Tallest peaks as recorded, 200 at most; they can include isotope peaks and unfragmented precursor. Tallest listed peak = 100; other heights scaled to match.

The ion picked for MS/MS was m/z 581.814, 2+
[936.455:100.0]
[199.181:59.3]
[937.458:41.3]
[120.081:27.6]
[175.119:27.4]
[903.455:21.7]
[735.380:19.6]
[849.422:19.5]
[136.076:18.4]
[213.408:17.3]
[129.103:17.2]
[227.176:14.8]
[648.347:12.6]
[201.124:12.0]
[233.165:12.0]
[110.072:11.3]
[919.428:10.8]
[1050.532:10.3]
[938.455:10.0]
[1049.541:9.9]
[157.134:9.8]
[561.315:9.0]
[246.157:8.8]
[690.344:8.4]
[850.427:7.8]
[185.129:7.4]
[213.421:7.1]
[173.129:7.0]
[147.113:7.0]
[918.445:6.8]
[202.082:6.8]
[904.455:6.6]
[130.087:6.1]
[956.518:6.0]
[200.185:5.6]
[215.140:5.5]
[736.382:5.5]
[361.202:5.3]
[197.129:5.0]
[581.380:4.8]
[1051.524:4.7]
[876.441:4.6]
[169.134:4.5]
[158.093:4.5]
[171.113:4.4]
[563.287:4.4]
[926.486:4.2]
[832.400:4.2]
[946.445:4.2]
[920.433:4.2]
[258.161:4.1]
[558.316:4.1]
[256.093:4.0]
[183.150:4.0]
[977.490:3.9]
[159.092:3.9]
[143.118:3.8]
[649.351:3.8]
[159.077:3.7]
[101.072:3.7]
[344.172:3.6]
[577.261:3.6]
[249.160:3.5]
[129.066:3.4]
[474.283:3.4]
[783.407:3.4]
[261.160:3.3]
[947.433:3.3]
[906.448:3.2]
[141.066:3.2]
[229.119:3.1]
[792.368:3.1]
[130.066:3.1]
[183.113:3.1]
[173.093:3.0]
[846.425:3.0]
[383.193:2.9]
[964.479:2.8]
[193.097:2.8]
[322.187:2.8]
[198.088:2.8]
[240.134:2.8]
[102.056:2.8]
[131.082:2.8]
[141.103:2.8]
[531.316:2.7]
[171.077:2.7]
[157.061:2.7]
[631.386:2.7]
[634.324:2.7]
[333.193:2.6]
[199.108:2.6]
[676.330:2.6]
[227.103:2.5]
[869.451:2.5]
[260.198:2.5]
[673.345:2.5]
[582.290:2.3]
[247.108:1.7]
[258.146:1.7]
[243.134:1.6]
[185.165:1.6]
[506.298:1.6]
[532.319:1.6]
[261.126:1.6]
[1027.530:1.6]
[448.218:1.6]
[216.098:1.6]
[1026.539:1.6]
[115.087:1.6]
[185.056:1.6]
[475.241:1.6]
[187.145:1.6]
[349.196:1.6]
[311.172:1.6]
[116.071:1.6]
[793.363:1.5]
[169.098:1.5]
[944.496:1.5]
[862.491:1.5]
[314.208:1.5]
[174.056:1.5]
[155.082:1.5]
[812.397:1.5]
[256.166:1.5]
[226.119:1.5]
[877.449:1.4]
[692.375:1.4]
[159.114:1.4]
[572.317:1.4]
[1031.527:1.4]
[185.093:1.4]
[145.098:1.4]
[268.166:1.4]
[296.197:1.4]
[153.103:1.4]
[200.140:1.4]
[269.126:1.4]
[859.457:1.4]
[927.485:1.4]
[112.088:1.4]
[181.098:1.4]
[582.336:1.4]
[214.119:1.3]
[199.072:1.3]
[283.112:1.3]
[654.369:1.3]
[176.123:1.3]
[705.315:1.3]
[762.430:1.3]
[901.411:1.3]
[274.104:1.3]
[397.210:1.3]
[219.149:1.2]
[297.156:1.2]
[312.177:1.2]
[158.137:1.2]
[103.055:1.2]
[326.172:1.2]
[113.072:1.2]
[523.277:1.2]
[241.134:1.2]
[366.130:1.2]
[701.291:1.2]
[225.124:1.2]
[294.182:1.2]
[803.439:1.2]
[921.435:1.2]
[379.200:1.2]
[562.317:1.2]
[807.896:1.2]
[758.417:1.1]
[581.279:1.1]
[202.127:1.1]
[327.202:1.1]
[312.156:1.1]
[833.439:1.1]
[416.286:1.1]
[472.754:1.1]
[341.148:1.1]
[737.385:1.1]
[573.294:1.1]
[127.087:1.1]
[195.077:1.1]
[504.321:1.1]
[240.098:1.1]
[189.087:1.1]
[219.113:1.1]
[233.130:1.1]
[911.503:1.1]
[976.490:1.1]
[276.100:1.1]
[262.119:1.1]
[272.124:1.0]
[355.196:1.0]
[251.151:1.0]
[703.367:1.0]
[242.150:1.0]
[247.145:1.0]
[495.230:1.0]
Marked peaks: 175.119 y1 +R, 361.202 y2 +W, 474.283 y3 +L, 561.315 y4 +S, 648.347 y5 +S, 735.380 y6 +S, 849.422 y7 +N, 936.455 y8 +S, 1049.541 y9 +L, 227.176 b2 +LL, 314.208 b3 +S, 158.093 y1-NH3, 344.172 y2-NH3, 832.400 y7-NH3, 918.445 y8-H2O, 919.428 y8-NH3, 1031.527 y9-H2O, 296.197 b3-H2O, 199.181 a2, 173.129 internal-LS-CO, 183.113 internal-LS-H2O, 201.124 internal-LS, 202.082 internal-SN, 112.088 R-NH3 immonium, 159.092 W immonium, 176.123 y1 13C, 200.185 a2 13C, 202.127 internal-LS 13C, 562.317 y4 13C, 649.351 y5 13C, 736.382 y6 13C, 737.385 y6 13C2, 850.427 y7 13C, 920.433 y8-NH3 13C, 921.435 y8-NH3 13C2, 937.458 y8 13C, 938.455 y8 13C2
Interpretation: LLSNSSSLWR
Confidence in the match: confident, 99%
PTMs: none; Elemental formula: C51H83N15O16; Calculated monoisotopic mass: 1161.6142 Da; Backbone bonds with an ion: 9 of 9; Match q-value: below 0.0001; Protein match: Threonine--tRNA ligase, mitochondrial (TARS2, Q9BW92); Taxon: Homo sapiens

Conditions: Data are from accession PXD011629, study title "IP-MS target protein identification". Sample details: material: SDS-PAGE gel band of immunoprecipitate; treatment: immunoprecipitation with monoclonal antibody; extract: antibody pull-down, in-gel digest. The protease here was trypsin. Peptides were fragmented with HCD.